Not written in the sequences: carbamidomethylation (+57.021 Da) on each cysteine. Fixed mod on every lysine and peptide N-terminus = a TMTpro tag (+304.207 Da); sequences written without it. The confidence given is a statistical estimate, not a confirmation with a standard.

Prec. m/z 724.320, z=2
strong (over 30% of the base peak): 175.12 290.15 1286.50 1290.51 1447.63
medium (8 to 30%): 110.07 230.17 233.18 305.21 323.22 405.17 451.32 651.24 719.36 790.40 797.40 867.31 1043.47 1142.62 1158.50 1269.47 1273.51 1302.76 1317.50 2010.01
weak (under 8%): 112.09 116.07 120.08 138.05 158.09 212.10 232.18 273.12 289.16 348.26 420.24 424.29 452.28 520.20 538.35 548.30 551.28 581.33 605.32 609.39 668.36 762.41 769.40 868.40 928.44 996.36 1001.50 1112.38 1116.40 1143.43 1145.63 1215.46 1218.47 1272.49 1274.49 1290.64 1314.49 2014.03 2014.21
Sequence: FESEMDDDR
Estimated confidence: very high, 99%
Modifications: only the fixed ones
Formula: C53[13C]7H91N13[15N]2O24S
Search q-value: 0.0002
From protein: RIMS-binding protein 2 (Rimbp2, Q9JIR1)
Protein positions: 145-153
Taxon: Rattus norvegicus
Peak assignments: imm R-NH3 = 112.09, imm F = 120.08, y1-NH3 = 158.09, y1 = 175.12, y2-NH3 = 273.12, y2 = 290.15, cleaved tag = 305.21, y3 = 405.17, a1 = 424.29, b1 = 452.28, y4 = 520.20, b2 = 581.33, y5 = 651.24, b3 = 668.36, a4 = 769.40, b4 = 797.40, y7 = 867.31, b5 = 928.44, y8 = 996.36, b6 = 1043.47, b7 = 1158.50, precursor = 1447.63

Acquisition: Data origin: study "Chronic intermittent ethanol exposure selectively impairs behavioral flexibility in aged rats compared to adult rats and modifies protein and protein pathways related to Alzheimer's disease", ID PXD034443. Origin (species): Rattus norvegicus. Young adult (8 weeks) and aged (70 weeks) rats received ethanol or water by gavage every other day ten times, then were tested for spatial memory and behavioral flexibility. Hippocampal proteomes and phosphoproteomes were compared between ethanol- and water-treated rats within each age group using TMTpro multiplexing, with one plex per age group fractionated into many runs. Recorded for this sample: material: hippocampus; time: aged (70 weeks old at start); tmt mix: ethanol gavage and water gavage rats; fraction: 4. Proteolysis was carried out with trypsin. Instrument: Q Exactive HF.